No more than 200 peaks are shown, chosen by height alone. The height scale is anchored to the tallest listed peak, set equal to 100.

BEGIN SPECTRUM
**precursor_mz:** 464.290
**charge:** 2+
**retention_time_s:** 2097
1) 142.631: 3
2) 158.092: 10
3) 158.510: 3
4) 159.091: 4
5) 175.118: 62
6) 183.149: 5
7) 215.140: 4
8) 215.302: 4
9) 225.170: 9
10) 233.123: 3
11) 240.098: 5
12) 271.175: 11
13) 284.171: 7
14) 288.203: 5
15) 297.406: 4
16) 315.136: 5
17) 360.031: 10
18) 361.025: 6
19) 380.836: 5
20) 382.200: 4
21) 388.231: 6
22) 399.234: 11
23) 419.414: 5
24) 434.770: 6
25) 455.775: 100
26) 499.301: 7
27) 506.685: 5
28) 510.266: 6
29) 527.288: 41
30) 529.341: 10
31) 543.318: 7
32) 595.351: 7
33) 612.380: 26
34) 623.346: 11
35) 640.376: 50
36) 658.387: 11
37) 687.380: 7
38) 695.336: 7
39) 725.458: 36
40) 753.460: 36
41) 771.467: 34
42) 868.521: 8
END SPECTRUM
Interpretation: RLEQILR (confident, 99%)
Mods: none
Chemical formula: C40H74N14O11
Share of listed intensity explained: 71%
Bond coverage: 6 of 6
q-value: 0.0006
Residues whose order the peaks leave open: none
Ions assigned: y1-NH3 = 158.092 | y1 = 175.118 | y2-NH3 = 271.175 | y2 = 288.203 | b3 = 399.234 | p-NH3++ = 455.775 | a4 = 499.301 | b4-NH3 = 510.266 | b4 = 527.288 | y4 = 529.341 | a5 = 612.380 | b5-NH3 = 623.346 | b5 = 640.376 | y5 = 658.387 | b6 = 753.460 | y6 = 771.467

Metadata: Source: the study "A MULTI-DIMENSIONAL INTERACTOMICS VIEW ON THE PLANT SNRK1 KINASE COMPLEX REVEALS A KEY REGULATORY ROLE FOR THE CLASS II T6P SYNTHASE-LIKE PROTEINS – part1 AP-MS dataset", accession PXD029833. Organism: Arabidopsis thaliana. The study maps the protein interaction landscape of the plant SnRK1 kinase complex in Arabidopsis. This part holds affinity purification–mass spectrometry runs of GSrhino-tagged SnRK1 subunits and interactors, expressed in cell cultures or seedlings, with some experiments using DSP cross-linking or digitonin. GSrhino tag affinity purification on IgG magnetic beads from total protein extracts (some with DSP cross-linking or digitonin, or TAP), on-bead or in-solution Trypsin/Lys-C digestion, label-free LC-MS/MS on LTQ Orbitrap Velos or Q Exactive. Proteolytic enzyme: trypsin.